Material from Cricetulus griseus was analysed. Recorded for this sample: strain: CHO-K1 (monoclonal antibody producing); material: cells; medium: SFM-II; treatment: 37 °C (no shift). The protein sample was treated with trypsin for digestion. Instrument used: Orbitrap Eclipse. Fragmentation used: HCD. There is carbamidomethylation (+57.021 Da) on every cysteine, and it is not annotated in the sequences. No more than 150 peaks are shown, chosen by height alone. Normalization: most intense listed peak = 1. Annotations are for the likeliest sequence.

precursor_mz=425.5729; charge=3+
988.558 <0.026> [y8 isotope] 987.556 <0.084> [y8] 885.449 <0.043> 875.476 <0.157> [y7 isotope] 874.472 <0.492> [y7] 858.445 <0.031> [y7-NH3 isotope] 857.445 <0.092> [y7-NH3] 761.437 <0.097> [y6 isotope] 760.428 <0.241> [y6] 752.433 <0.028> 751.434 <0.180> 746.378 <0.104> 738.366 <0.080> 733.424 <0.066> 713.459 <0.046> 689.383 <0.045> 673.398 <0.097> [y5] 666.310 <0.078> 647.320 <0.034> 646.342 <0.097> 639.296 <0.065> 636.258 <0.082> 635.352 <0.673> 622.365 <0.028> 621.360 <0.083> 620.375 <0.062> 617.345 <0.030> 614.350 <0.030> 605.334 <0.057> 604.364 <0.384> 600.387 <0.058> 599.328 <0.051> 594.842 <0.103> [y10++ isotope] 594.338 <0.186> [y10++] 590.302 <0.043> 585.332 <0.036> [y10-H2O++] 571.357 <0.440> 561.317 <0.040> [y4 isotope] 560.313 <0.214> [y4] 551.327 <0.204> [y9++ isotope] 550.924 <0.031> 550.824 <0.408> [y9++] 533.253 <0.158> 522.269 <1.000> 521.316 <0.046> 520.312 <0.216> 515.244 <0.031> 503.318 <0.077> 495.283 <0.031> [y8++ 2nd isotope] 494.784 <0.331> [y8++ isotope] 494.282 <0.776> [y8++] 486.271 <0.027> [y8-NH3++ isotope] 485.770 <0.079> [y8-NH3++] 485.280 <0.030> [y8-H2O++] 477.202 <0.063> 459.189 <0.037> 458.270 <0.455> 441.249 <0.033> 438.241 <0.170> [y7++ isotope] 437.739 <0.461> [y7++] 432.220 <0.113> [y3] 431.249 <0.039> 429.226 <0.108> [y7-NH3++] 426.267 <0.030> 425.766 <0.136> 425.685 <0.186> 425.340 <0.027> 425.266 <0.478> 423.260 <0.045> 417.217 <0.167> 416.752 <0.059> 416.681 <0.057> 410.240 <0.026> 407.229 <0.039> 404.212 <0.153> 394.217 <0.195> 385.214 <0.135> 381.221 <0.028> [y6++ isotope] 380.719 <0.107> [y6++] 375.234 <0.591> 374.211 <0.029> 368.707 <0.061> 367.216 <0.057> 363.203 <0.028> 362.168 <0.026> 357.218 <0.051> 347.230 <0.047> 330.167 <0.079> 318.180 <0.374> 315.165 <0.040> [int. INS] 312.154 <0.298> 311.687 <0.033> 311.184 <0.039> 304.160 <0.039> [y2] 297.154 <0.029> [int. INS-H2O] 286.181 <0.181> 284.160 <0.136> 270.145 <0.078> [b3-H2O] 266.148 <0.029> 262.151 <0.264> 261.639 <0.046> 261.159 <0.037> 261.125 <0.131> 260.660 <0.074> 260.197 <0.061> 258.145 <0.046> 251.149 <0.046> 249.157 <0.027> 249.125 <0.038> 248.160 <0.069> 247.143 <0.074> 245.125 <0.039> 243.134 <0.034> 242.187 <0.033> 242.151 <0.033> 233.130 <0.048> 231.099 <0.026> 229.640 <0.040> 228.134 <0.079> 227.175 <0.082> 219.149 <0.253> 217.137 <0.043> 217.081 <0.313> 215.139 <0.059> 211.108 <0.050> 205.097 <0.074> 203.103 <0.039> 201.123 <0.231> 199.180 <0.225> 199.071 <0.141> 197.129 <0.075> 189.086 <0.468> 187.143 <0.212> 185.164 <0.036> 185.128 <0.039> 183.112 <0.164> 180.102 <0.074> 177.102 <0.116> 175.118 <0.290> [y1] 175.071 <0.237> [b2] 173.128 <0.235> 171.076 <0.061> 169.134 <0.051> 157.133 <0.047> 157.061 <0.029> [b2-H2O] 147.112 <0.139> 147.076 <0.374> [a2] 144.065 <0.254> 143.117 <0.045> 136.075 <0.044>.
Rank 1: SSIINSLKQER
ID confidence: 99%
Lower-ranked matches: none close
PTMs: none
Matched intensity: 30%
Protein's organism: Cricetulus griseus
Measured neutral mass: 1273.697 Da
Order not fixed by the main ion series: none
Likely co-fragmented peptide: DTLM(ox)ISR, 2+, precursor 426.22. Ions: b2 at 217.081, y2 at 262.151, b3 at 330.167, y3 at 375.234, b4 at 477.202, y4 at 522.269, y5 at 635.352